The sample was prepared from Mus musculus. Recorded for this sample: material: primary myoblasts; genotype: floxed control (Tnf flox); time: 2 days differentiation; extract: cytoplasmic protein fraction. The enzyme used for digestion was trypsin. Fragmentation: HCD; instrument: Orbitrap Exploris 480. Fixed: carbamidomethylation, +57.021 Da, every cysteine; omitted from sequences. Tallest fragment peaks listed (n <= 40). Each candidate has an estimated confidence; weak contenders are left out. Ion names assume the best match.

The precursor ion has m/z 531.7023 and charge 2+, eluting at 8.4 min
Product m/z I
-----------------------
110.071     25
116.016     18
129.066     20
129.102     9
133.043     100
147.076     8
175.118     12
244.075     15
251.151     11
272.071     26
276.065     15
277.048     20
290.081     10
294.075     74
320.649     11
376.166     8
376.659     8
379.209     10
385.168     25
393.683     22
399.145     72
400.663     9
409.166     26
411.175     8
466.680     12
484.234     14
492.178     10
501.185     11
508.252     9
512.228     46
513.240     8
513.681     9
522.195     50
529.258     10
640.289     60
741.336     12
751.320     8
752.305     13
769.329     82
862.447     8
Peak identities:
294.075 → y2 +CD
399.145 → b3 +TCH
512.228 → b4 +I
640.289 → b5 +Q
320.649 → b5++
769.329 → b6 +E
385.168 → b6++
276.065 → y2-H2O
244.075 → b2-H2O
751.320 → b6-H2O
752.305 → b6-NH3
376.166 → b6-H2O++
376.659 → b6-NH3++
484.234 → a4
741.336 → a6
251.151 → int. HI
272.071 → int. EC-H2O
290.081 → int. EC
379.209 → int. HIQ
508.252 → int. HIQE
110.071 → Imm-H
133.043 → Imm-C(cam)
Suggested sequence: TCHIQECD - 95%
Precursor error: -0.5 ppm
From protein: Thrombospondin-1 (Thbs1, P35441)
Protein positions: 422-429
Observed mass: 1061.390 Da
Cleavage: one end was not made by the enzyme